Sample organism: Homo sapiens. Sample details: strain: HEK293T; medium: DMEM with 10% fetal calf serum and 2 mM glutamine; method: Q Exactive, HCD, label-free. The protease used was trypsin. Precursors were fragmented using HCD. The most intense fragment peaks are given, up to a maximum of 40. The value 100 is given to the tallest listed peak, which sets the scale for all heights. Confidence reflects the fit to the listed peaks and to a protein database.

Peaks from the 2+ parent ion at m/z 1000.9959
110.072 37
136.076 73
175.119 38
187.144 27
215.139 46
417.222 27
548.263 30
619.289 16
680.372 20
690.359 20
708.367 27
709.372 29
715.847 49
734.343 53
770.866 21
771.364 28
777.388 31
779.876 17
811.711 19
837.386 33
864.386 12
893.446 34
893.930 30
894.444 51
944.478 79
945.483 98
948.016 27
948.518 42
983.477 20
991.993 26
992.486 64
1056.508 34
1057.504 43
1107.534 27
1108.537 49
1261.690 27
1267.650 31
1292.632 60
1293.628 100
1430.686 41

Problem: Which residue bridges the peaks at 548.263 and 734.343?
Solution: The observed gap, 186.080, agrees with the residue mass of tryptophan (W), 186.079.

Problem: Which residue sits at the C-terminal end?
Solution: Arginine, i.e. R.

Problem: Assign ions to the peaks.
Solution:
| m/z | ion |
|---|---|
| 110.072 | immonium H |
| 136.076 | immonium Y |
| 175.119 | y1 |
| 187.144 | a2 |
| 215.139 | b2 |
| 417.222 | y3 |
| 548.263 | y4 |
| 690.359 | b6-H2O |
| 708.367 | b6 |
| 715.847 | y11 2+ |
| 734.343 | y5 |
| 771.364 | y12-NH3 2+ |
| 779.876 | y12 2+ |
| 837.386 | y13 2+ |
| 893.930 | y14 2+ |
| 894.444 | b8 |
| 944.478 | y7 |
| 991.993 | prec-H2O 2+ |
| 992.486 | prec-NH3 2+ |
| 1057.504 | b9 |
| 1107.534 | y8 |
| 1267.650 | b11 |
| 1293.628 | y10 |
| 1430.686 | y11 |

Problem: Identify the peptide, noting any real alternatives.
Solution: TLLDQHGQ(deam)YPIWMNQR (probable, 90%)